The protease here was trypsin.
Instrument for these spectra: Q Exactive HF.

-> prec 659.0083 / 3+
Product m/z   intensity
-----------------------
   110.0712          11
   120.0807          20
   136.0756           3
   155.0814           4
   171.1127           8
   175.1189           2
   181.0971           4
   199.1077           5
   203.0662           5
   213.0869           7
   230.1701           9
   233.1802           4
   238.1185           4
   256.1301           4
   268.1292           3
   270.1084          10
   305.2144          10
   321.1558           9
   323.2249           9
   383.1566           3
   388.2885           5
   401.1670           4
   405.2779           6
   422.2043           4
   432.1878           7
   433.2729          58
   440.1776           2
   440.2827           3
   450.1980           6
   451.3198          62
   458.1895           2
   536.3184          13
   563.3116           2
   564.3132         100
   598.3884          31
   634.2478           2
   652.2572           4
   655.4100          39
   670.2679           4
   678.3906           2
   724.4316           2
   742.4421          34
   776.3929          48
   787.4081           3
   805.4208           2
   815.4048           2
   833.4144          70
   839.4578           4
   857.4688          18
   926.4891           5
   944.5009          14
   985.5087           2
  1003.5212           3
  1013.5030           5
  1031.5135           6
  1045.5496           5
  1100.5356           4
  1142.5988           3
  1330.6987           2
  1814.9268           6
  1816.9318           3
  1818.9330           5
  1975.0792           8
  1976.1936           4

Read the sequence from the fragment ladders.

The precursor's neutral mass is 1974.003 Da, given m/z 659.0083 and charge 3+.

y series from the C-terminal end, starting value H2O + H+ (19.018):
y1 451.3198: +432.3020 = K(+304.21)
y2 598.3884: +147.0686 = F
y3 655.4100: +57.0216 = G
y4 742.4421: +87.0321 = S
y5 857.4688: +115.0267 = D
y6 944.5009: +87.0321 = S
y7 1045.5496: +101.0487 = T
y8 1142.5988: +97.0492 = P
Subtract the last y ion from the whole peptide (MH+): 832.41 = a gap (residues unknown)

Starting from a proton (1.007), the b series reads from the N-terminus:
b1 433.2729: +432.2656 = Q with the terminal +304.21
b2 564.3132: +131.0403 = M
b4 776.3929: +212.0797 = a gap that could be D + P
b5 833.4144: +57.0215 = G
b7 1031.5135: +198.0991 = a gap that could be P + T

Putting the steps together: (+304.21)-QM[212.0797 Da]GPTSDSGFK(+304.21). This is not a full sequence.

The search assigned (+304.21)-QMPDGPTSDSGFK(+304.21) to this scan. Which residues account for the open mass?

The gap of 212.0797 is PD, calculated 212.080.
The whole peptide comes to 1974.001 Da, against 1974.003 measured.

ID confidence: 0.99
What each peak is: 120.0807 Imm-F, 155.0814 internal GP, 171.1127 internal PT-CO, 181.0971 internal PT-H2O, 199.1077 internal PT, 203.0662 internal SD, 213.0869 internal PD, 238.1185 internal GPT-H2O, 256.1301 internal GPT, 270.1084 internal PDG, 305.2144 whole tag, 401.1670 internal PTSD, 405.2779 a1, 433.2729 b1, 451.3198 y1, 536.3184 a2, 564.3132 b2, 598.3884 y2, 655.4100 y3, 724.4316 y4-H2O, 742.4421 y4, 776.3929 b4, 805.4208 a5, 815.4048 b5-H2O, 833.4144 b5, 839.4578 y5-H2O, 857.4688 y5, 926.4891 y6-H2O, 944.5009 y6, 1003.5212 a7, 1013.5030 b7-H2O, 1031.5135 b7, 1045.5496 y7, 1100.5356 b8-H2O, 1142.5988 y8